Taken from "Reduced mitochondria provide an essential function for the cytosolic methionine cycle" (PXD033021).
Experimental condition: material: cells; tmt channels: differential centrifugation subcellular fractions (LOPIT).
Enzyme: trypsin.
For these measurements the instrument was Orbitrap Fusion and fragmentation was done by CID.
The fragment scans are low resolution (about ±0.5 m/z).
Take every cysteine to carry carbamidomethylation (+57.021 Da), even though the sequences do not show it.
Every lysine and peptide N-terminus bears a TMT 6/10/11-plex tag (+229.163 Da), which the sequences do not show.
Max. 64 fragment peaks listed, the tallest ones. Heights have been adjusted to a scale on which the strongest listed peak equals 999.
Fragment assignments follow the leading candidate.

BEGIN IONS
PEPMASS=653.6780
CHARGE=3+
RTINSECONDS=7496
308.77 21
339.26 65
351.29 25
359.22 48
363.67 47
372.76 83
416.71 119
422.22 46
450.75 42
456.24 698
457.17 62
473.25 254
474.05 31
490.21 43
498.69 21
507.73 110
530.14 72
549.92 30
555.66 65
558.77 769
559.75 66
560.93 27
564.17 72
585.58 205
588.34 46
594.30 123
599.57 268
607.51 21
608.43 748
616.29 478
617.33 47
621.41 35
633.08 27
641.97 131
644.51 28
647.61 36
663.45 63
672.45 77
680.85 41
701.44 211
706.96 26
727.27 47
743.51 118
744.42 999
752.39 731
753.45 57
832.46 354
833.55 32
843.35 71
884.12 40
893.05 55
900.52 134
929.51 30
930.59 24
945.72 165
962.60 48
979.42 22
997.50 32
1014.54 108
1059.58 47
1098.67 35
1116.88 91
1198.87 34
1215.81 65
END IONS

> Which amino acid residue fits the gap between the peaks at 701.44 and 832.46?
The spacing comes out at 131.02. That corresponds to methionine (M), residue mass 131.04.

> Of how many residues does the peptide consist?
15 amino acid residues.

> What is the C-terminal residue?
Arginine, i.e. R.

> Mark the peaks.
y3 +PSR (359.22); y4 +P (456.24); y5 +C (616.29); y5^2 (308.77); y6 +Q (744.42); y6^2 (372.76); y7^2 +V (422.22); y8 +G (900.52); y8^2 (450.75); y9 +N (1014.54); y9^2 (507.73); b3 +MLN (588.34); b4 +I (701.44); b5 +M (832.46); b5^2 (416.71); b6 +L (945.72); b6^2 (473.25); b7 +N (1059.58); b8^2 +G (558.77); b9 +V (1215.81); b9^2 (608.43); b10^2 +Q (672.45); b11^2 +C (752.39); b14^2 +PPS (893.05); y9-NH3 (997.50); b8-H2O (1098.67); b9-H2O^2 (599.57); b10-H2O^2 (663.45); y13^2 or b11-H2O^2 (743.51); y4 M+1 (457.17); y5 M+1 (617.33); b5 M+1 (833.55)

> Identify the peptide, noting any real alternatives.
MLNIMLNGVQCPPSR - confident

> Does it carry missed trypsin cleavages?
Zero.

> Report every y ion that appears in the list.
y3, y4, y5, y6, y7, y8 and y9.

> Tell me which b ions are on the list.
b3, b4, b5, b6, b7, b8, b9, b10, b11 and b14.

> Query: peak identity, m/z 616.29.
The signal at m/z 616.29 is annotated y5: the last 5 residues (CPPSR), charge 1+.